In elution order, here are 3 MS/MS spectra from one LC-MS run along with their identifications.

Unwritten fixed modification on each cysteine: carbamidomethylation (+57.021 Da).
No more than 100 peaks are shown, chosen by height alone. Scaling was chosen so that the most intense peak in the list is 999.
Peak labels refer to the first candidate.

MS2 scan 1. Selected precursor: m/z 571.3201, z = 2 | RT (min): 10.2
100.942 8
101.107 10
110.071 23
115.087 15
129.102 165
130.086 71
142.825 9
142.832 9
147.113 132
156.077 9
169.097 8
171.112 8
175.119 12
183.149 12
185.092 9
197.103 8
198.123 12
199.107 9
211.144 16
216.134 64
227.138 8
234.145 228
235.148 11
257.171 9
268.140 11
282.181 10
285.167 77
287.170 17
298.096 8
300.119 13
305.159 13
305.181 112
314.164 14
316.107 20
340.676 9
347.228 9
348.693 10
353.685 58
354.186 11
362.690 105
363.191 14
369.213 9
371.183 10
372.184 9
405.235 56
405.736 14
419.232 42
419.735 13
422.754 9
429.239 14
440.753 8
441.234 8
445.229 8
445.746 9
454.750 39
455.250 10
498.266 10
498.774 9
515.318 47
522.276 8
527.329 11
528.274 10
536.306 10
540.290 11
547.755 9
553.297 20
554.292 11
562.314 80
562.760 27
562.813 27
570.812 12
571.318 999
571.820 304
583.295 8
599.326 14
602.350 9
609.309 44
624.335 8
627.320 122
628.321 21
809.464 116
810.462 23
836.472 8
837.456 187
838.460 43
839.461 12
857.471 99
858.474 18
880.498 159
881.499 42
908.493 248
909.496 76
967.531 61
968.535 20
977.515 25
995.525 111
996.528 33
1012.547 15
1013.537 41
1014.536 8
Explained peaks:
- 147.113: y_1 +K
- 234.145: y_2 +S
- 305.181: y_3 +A
- 515.318: y_5 +PL
- 602.350: y_6 +S
- 857.471: y_9 +PGT
- 429.239: y_9^2
- 285.167: b_3 +AGR
- 540.290: b_6 +PGT
- 627.320: b_7 +S
- 314.164: b_7^2
- 362.690: b_8^2 +P
- 837.456: b_9 +L
- 419.232: b_9^2
- 908.493: b_10 +A
- 454.750: b_10^2
- 995.525: b_11 +S
- 498.266: b_11^2
- 129.102: y_1-H2O
- 130.086: y_1-NH3
- 216.134: y_2-H2O
- 287.170: y_3-H2O
- 498.774: y_10-NH3^2
- 268.140: b_3-NH3
- 522.276: b_6-H2O
- 609.309: b_7-H2O
- 305.159: b_7-H2O^2
- 353.685: b_8-H2O^2
- 445.746: b_10-H2O^2
- 977.515: b_11-H2O
- 257.171: a_3
- 599.326: a_7
- 809.464: a_9
- 880.498: a_10
- 967.531: a_11
- 562.314: parent-H2O^2
- 571.318: parent^2
- 183.149: int. PL-CO
- 185.092: int. SP
- 211.144: int. PL
- 282.181: int. PLA
- 369.213: int. SPLA
- 553.297: int. PGTSPL
- 101.107: immonium K
- 235.148: y_2 iso1
- 354.186: b_8-H2O^2 iso1
- 363.191: b_8^2 iso1
- 419.735: b_9^2 iso1
- 455.250: b_10^2 iso1
- 562.813: parent-H2O^2 iso1
- 571.820: parent^2 iso1
- 628.321: b_7 iso1
- 810.462: a_9 iso1
- 838.460: b_9 iso1
- 839.461: b_9 iso2
- 858.474: y_9 iso1
- 881.499: a_10 iso1
- 909.496: b_10 iso1
- 968.535: a_11 iso1
- 996.528: b_11 iso1
Candidates, best first: {"AGRPGTSPLASK": "99%"}
Molecular formula: C48H84N16O16
Bonds covered: 7 of 11

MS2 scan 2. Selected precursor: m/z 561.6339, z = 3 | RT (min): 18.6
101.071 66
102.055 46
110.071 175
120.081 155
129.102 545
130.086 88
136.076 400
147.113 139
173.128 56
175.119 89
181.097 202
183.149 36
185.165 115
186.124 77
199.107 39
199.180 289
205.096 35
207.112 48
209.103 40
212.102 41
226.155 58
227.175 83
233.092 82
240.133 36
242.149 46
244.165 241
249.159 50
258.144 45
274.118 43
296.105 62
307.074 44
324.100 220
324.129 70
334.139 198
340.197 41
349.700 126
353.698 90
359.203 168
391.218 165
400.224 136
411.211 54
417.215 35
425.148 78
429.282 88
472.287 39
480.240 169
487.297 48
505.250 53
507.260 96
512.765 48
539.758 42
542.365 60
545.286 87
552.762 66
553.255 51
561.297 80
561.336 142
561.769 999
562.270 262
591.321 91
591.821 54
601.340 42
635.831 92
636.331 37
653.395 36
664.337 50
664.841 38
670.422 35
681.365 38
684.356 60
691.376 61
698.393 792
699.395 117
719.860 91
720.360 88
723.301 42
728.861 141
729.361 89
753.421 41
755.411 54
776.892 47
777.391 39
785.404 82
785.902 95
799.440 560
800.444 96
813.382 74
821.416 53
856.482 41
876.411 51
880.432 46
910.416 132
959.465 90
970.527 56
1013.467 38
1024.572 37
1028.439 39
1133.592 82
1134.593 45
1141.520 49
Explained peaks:
- 147.113: y_1 +K
- 244.165: y_2 +P
- 429.282: y_4 +GK
- 542.365: y_5 +L
- 670.422: y_6 +Q
- 856.482: y_8 +GE
- 970.527: y_9 +N
- 1133.592: y_10 +Y
- 635.831: y_11^2 +H
- 664.337: y_12^2 +G
- 728.861: y_13^2 +E
- 785.404: y_14^2 +I
- 227.175: b_2 +II
- 1013.467: b_9
- 1141.520: b_10 +Q
- 129.102: y_1-H2O
- 130.086: y_1-NH3
- 226.155: y_2-H2O
- 653.395: y_6-NH3
- 719.860: y_13-H2O^2
- 776.892: y_14-NH3^2
- 199.180: a_2
- 324.129: int. EGH
- 101.071: immonium Q
- 102.055: immonium E
- 110.071: immonium H
- 136.076: immonium Y
- 636.331: y_11^2 iso1
- 664.841: y_12^2 iso1
- 720.360: y_13-H2O^2 iso1
- 729.361: y_13^2 iso1
- 777.391: y_14-NH3^2 iso1
- 785.902: y_14^2 iso1
- 1134.593: y_10 iso1
Candidates, best first: {"IIEGHYNGEQLGKPK": "99%"}
Molecular formula: C75H119N21O23
Bonds covered: 12 of 14

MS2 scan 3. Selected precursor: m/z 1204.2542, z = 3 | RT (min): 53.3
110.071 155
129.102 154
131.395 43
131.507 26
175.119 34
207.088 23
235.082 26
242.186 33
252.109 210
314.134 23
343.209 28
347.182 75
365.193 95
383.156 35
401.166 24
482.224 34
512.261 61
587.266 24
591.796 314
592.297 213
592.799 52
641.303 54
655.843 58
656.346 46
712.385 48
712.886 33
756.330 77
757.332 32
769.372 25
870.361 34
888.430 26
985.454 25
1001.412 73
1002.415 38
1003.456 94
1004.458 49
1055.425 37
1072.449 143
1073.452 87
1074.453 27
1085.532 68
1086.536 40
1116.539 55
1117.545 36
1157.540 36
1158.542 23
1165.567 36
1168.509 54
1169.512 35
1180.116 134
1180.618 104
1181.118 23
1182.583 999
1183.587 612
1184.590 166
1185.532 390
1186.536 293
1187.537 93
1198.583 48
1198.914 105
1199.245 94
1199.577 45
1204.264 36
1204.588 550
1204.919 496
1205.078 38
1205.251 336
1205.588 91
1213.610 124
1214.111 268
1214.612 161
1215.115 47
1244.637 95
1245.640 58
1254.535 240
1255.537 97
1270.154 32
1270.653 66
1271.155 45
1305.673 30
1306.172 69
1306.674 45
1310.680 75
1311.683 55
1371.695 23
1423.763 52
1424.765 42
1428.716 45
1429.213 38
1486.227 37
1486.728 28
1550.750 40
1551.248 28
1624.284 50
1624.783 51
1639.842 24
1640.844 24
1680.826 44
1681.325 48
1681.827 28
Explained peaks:
- 175.119: y_1 +R
- 343.209: y_3 +PA
- 1085.532: y_11
- 1182.583: y_12 +P
- 591.796: y_12^2
- 1310.680: y_13 +K
- 655.843: y_13^2
- 1423.763: y_14 +L
- 712.385: y_14^2
- 1639.842: y_16 +TD
- 1213.610: y_24^2
- 1270.154: y_25^2 +L
- 1305.673: y_26^2 +A
- 252.109: b_2 +HN
- 365.193: b_3 +L
- 512.261: b_4 +F
- 641.303: b_5 +E
- 756.330: b_6 +D
- 1001.412: b_8 +NM
- 1072.449: b_9 +A
- 1185.532: b_10 +L
- 1165.567: y_12-NH3
- 235.082: b_2-NH3
- 347.182: b_3-H2O
- 1055.425: b_9-NH3
- 1168.509: b_10-NH3
- 1157.540: a_10
- 1198.583: parent-NH3^3
- 242.186: int. LK
- 314.134: int. PSE
- 401.166: int. PSES
- 587.266: int. PSESVS
- 110.071: immonium H
- 592.297: y_12^2 iso1
- 592.799: y_12^2 iso2
- 656.346: y_13^2 iso1
- 712.886: y_14^2 iso1
- 757.332: b_6 iso1
- 1002.415: b_8 iso1
- 1073.452: b_9 iso1
- 1074.453: b_9 iso2
- 1086.536: y_11 iso1
- 1158.542: a_10 iso1
- 1169.512: b_10-NH3 iso1
- 1183.587: y_12 iso1
- 1184.590: y_12 iso2
- 1186.536: b_10 iso1
- 1187.537: b_10 iso2
- 1198.914: parent-NH3^3 iso1
- 1199.245: parent-NH3^3 iso2
- 1199.577: parent-NH3^3 iso3
- 1214.111: y_24^2 iso1
- 1214.612: y_24^2 iso2
- 1215.115: y_24^2 iso3
- 1270.653: y_25^2 iso1
- 1271.155: y_25^2 iso2
- 1306.172: y_26^2 iso1
- 1306.674: y_26^2 iso2
- 1311.683: y_13 iso1
- 1424.765: y_14 iso1
- 1640.844: y_16 iso1
Candidates, best first: {"HNLFEDNMALPSESVSSLTDLKPPTGSNQASPAR": "99%"}
Molecular formula: C153H244N44O55S
Bonds covered: 15 of 33

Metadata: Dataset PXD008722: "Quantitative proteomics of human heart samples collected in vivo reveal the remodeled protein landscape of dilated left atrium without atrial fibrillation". organism=Homo sapiens. Experimental condition: material: right atrium biopsy; clinical group: mitral valve regurgitation; fraction: 1. Peptides were generated by digestion with trypsin. Peptides were fragmented with HCD and the spectra were recorded on Q Exactive.